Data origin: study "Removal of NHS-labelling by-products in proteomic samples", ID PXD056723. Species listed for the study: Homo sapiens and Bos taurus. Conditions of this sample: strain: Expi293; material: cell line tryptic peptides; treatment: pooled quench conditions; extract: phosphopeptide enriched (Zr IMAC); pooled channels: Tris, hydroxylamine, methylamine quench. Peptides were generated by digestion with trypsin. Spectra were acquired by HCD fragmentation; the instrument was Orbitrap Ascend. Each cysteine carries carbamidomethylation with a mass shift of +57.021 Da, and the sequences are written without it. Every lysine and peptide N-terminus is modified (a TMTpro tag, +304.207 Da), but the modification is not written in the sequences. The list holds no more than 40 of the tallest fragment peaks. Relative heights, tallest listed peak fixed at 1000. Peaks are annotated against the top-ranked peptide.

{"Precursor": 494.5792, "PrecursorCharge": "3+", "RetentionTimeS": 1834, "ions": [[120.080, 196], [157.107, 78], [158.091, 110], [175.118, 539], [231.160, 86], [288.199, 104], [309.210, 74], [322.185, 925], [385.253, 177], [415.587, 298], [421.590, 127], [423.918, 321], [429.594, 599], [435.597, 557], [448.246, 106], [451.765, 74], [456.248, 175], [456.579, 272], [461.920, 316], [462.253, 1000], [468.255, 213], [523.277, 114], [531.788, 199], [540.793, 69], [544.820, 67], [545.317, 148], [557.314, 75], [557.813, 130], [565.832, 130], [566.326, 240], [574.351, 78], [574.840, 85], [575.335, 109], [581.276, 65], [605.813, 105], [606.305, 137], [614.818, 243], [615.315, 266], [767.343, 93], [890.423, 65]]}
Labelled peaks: 322.185: y2, 175.118: y1, 461.920: precursor-H3PO4^3+, 531.788: b6-H3PO4^2+, 120.080: Imm-F, 158.091: y1-NH3, 767.343: y6-H3PO4, 231.160: b1^2+, 157.107: y1-H2O, 309.210: b2^2+
Best match: RRS(ph)FNDFR
Conf.: very high, 99%
PTMs: phosphorylation on S3
Calculated mass: 1480.7261 Da
Error: -7.0 ppm
Cleavages seen: 4 of 7
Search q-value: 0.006
Precursor neutral mass: 1480.716 Da
Stretches of unproven order: S3-D6